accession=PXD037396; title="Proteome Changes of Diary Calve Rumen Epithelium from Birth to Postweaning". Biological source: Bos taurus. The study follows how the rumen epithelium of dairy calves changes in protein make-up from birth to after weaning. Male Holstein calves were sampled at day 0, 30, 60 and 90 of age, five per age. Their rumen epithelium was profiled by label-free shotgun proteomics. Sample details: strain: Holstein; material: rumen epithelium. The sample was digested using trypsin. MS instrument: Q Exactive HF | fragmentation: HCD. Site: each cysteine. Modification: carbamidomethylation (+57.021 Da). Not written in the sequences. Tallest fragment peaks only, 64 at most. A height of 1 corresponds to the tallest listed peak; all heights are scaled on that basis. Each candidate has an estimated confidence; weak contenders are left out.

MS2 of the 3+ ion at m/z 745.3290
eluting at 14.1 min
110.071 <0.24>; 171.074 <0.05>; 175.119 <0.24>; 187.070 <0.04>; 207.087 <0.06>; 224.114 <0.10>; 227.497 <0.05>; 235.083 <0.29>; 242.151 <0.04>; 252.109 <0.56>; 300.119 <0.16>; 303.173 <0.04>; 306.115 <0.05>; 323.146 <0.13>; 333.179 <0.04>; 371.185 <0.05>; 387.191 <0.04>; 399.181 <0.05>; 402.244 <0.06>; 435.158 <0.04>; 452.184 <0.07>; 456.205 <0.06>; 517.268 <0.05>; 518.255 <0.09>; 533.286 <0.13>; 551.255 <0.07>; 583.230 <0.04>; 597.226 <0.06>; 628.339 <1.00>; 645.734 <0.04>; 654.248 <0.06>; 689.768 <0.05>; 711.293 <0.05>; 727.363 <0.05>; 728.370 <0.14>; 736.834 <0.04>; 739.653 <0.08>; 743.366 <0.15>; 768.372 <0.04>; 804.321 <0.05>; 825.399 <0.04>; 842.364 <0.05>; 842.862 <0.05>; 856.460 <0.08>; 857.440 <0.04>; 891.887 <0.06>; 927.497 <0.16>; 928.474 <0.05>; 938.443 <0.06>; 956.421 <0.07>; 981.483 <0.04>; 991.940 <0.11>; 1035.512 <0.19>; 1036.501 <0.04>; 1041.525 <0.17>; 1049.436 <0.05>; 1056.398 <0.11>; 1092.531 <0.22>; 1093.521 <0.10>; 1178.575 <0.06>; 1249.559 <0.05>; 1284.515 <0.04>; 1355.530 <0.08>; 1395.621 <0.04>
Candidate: NHAEVCQGCHNAIDPEVQR, probability 0.99
Modified residues: only the fixed ones
Elemental formula: C89H140N32O32S2
Matched intensity: 66%
Bond coverage: 15 of 18
Observed mass: 2232.965 Da
Fragment matches: 110.071 [imm. H], 175.119 [y1], 224.114 [a2], 235.083 [b2-NH3], 252.109 [b2], 303.173 [y2], 306.115 [b3-NH3], 323.146 [b3], 402.244 [y3], 435.158 [b4-NH3], 452.184 [b4], 551.255 [b5], 597.226 [b10++], 628.339 [y5], 645.734 [b11-NH3++], 654.248 [b11++], 689.768 [b12++], 711.293 [b6], 739.653 [precursor-NH3+++], 743.366 [y6], 842.364 [y14++], 842.862 [y14++ isotope], 856.460 [y7], 891.887 [y15++], 927.497 [y8], 956.421 [y16++], 991.940 [y17++], 1041.525 [y9], 1056.398 [b9], 1178.575 [y10], 1395.621 [y12]